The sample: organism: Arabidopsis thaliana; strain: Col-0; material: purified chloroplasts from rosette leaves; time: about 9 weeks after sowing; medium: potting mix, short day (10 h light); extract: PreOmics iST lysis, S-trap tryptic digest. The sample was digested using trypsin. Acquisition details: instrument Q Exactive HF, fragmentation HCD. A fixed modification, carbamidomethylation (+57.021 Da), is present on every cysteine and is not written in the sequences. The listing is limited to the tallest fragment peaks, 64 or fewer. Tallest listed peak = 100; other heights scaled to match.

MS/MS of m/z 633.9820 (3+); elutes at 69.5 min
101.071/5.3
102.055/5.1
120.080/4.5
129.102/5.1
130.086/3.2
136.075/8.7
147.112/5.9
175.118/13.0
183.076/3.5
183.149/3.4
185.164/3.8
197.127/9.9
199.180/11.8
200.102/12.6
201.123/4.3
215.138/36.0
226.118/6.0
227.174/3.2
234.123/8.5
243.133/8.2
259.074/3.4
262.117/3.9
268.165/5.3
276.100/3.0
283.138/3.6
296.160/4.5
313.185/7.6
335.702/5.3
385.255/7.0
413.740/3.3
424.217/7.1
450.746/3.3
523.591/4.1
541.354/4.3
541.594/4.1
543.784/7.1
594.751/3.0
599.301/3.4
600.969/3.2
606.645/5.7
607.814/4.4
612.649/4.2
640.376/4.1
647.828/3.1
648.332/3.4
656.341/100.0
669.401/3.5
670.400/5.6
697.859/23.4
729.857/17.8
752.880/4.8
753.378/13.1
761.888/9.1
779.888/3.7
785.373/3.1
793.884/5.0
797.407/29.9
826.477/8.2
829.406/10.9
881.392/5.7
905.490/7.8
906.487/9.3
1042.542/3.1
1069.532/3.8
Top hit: ELAQM(+15.99)PQWTEERPLR, confident
Elemental formula: C82H130N24O26S
Intensity explained: 67%
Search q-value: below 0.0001
Observed mass: 1898.924 Da
Interpreted peaks:
101.071/5.3 [Q immonium]
102.055/5.1 [a1+]
120.080/4.5 [?]
129.102/5.1 [?]
130.086/3.2 [?]
136.075/8.7 [?]
147.112/5.9 [?]
175.118/13.0 [y1+]
183.076/3.5 [?]
183.149/3.4 [?]
185.164/3.8 [?]
197.127/9.9 [?]
199.180/11.8 [?]
200.102/12.6 [AQ internal]
201.123/4.3 [?]
215.138/36.0 [a2+]
226.118/6.0 [PQ internal]
227.174/3.2 [?]
234.123/8.5 [?]
243.133/8.2 [b2+]
259.074/3.4 [?]
262.117/3.9 [?]
268.165/5.3 [?]
276.100/3.0 [QM(+15.99) internal]
283.138/3.6 [?]
296.160/4.5 [b3-H2O+]
313.185/7.6 [LAQ internal]
335.702/5.3 [y5++]
385.255/7.0 [y3+]
413.740/3.3 [?]
424.217/7.1 [b4-H2O+]
450.746/3.3 [y7++]
523.591/4.1 [?]
541.354/4.3 [y4+]
541.594/4.1 [?]
543.784/7.1 [y8++]
594.751/3.0 [?]
599.301/3.4 [y9-NH3++]
600.969/3.2 [?]
606.645/5.7 [?]
607.814/4.4 [y9++]
612.649/4.2 [prec-CH4SO+++]
640.376/4.1 [?]
647.828/3.1 [y10-NH3++]
648.332/3.4 [y10-NH3++ iso1]
656.341/100.0 [y10++]
669.401/3.5 [?]
670.400/5.6 [y5+]
697.859/23.4 [y11-CH4SO++]
729.857/17.8 [y11++]
752.880/4.8 [?]
753.378/13.1 [?]
761.888/9.1 [y12-CH4SO++]
779.888/3.7 [?]
785.373/3.1 [y12-NH3++]
793.884/5.0 [y12++]
797.407/29.9 [y13-CH4SO++]
826.477/8.2 [?]
829.406/10.9 [y13++]
881.392/5.7 [?]
905.490/7.8 [?]
906.487/9.3 [?]
1042.542/3.1 [?]
1069.532/3.8 [y8-NH3+]